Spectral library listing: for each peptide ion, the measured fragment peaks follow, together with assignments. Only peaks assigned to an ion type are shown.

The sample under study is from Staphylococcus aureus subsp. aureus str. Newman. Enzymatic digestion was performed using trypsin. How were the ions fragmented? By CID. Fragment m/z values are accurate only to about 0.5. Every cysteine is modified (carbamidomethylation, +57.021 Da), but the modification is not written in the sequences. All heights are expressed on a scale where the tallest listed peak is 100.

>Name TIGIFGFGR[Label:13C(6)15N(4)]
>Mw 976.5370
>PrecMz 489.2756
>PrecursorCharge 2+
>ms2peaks
187.12 / 23 a(2)
215.10 / 15 b(2)
272.14 / 6 b(3)
357.23 / 15 a(4)
367.32 / 1 b(4)-H2O
385.22 / 15 b(4)
389.22 / 2 y(3)
446.29 / 14 y(4)
480.27 / 9 prec-H2O^2+
514.33 / 5 b(5)-H2O
532.35 / 5 b(5)
571.30 / 2 b(6)-H2O
589.35 / 1 b(6)
593.38 / 53 y(5)
706.52 / 3 y(6)
763.51 / 100 y(7)
END
Match probability: 99%

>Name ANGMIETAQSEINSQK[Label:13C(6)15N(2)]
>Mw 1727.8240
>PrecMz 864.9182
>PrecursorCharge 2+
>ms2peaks
357.18 / 6 b(4)-NH3
370.27 / 5 y(3)
466.40 / 6 y(4)-H2O
469.32 / 7 b(5)-H2O
470.35 / 13 b(5)-NH3
484.34 / 15 y(4)
487.38 / 11 b(5)
597.47 / 17 y(5)
599.36 / 7 b(6)-NH3
616.45 / 9 b(6)
699.51 / 9 b(7)-H2O
717.43 / 9 b(7)
726.59 / 33 y(6)
727.42 / 5 y(6) iso1
770.49 / 13 b(8)-H2O
771.52 / 15 b(8)-NH3
788.42 / 13 b(8)
795.59 / 5 y(7)-H2O
796.60 / 6 y(7)-NH3
813.58 / 66 y(7)
814.49 / 5 y(7) iso1
829.73 / 9 y(15)^2+
898.57 / 10 b(9)-H2O
916.66 / 8 b(9)
923.67 / 11 y(8)-H2O
924.60 / 17 y(8)-NH3
941.63 / 59 y(8)
942.48 / 5 y(8) iso1
1003.67 / 6 b(10)
1012.70 / 67 y(9)
1095.79 / 5 y(10)-H2O
1113.70 / 81 y(10)
1132.72 / 13 b(11)
1224.78 / 17 y(11)-H2O
1227.79 / 5 b(12)-H2O
1242.79 / 100 y(11)
1245.75 / 20 b(12)
1338.83 / 7 y(12)-NH3
1355.86 / 29 y(12)
1359.78 / 10 b(13)
1446.83 / 5 b(14)
END
Match probability: 99%